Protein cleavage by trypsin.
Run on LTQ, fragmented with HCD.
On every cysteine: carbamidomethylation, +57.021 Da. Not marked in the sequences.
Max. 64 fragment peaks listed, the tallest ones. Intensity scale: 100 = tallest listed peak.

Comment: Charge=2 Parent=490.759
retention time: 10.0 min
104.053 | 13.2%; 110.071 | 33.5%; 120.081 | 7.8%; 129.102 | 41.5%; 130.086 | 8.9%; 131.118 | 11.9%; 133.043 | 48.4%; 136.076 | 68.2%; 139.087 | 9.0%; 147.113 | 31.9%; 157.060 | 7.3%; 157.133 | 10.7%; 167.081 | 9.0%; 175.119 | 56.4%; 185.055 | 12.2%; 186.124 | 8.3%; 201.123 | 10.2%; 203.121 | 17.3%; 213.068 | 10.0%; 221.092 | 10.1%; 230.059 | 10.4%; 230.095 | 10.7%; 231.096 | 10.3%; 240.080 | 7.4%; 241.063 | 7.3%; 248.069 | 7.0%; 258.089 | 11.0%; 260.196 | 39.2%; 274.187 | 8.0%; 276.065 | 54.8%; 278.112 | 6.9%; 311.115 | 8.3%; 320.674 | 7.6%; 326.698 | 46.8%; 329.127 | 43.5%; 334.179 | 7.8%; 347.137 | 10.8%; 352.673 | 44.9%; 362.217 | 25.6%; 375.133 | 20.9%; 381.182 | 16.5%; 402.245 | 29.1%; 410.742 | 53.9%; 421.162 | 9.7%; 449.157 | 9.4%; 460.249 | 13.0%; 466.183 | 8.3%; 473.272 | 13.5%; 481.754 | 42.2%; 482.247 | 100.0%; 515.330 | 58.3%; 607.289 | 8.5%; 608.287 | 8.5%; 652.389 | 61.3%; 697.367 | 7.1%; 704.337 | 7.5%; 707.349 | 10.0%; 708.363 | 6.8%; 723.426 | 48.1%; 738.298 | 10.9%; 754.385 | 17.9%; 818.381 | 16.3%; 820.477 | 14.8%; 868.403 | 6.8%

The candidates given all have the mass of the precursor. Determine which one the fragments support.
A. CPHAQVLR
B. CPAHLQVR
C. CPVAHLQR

Option B: CPAHLQVR. b and y ions that find a matching peak: 8 for A, 13 for B and 6 for C.

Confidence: very high, 99%
Peak assignments: 175.119: y1, 274.187: y2, 402.245: y3, 515.330: y4, 652.389: y5, 326.698: y5(2+), 723.426: y6, 362.217: y6(2+), 820.477: y7, 410.742: y7(2+), 258.089: b2, 329.127: b3, 466.183: b4, 240.080: b2-H2O, 311.115: b3-H2O, 133.043: a1, 230.095: a2, 481.754: prec-H2O(2+), 482.247: prec-NH3(2+), 110.071: immonium H